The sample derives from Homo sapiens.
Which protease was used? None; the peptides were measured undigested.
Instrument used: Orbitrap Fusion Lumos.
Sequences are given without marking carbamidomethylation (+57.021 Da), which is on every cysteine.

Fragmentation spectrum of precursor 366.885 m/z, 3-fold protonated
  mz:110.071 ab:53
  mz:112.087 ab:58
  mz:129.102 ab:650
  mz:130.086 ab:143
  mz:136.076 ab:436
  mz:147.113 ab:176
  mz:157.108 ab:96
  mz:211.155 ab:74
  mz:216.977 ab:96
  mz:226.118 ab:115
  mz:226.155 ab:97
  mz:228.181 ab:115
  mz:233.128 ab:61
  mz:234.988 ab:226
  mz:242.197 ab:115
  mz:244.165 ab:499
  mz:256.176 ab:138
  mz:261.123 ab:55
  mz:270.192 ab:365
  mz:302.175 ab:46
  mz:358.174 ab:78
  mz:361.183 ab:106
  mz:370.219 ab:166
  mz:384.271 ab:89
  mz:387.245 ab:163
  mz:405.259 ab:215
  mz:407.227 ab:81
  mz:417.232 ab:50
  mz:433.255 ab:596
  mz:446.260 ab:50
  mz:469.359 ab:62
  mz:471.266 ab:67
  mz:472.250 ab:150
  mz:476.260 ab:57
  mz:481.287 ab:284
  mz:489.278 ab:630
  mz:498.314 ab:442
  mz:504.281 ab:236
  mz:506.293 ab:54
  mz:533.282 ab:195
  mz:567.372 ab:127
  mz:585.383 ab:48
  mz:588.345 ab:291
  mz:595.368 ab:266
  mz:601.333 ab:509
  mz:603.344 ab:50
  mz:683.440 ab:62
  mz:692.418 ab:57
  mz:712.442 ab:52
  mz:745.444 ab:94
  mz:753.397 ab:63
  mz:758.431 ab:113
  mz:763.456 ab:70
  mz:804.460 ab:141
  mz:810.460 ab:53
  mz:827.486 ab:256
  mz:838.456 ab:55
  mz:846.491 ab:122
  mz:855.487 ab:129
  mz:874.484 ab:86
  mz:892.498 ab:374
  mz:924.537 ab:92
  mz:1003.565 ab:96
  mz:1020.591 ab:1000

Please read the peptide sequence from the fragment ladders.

A precursor at m/z 366.885 with charge 3+ means a neutral mass of 1097.633 Da.

y ladder (C-terminus first), start = water + proton (19.018):
y1 147.113: +128.095 = K
y2 244.165: +97.052 = P
y3 407.227: +163.062 = Y
y4 504.281: +97.054 = P
y5 601.333: +97.052 = P
Last y ion to MH+: 497.31 = a gap of unknown composition

For the b series, read from the N-terminus and start from a proton (1.007):
b2 256.176: +255.169 = a gap that may be R + V (this step gives no order)
b3 370.219: +114.043 = N
b4 498.314: +128.095 = K
b5 595.368: +97.054 = P
b6 692.418: +97.050 = P
b7 855.487: +163.069 = Y
Going from the last b ion to the whole peptide (MH+ minus water): 225.14 = a gap that may be K + P (this step gives no order)

From these steps alone: <255.169>NKPPYPK.

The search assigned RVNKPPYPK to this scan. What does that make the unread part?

255.169 Da is RV, whose residues add up to 255.170.
The peptide's calculated mass is 1097.635 Da.

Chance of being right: 0.99
Ions assigned:
* 147.113 = y1
* 244.165 = y2
* 407.227 = y3
* 504.281 = y4
* 601.333 = y5
* 256.176 = b2
* 370.219 = b3
* 498.314 = b4
* 595.368 = b5
* 692.418 = b6
* 855.487 = b7
* 129.102 = y1-H2O
* 130.086 = y1-NH3
* 226.155 = y2-H2O
* 481.287 = b4-NH3
* 838.456 = b7-NH3
* 228.181 = a2
* 567.372 = a5
* 827.486 = a7
* 358.174 = PPY internal
* 112.087 = immonium R-NH3
* 136.076 = immonium Y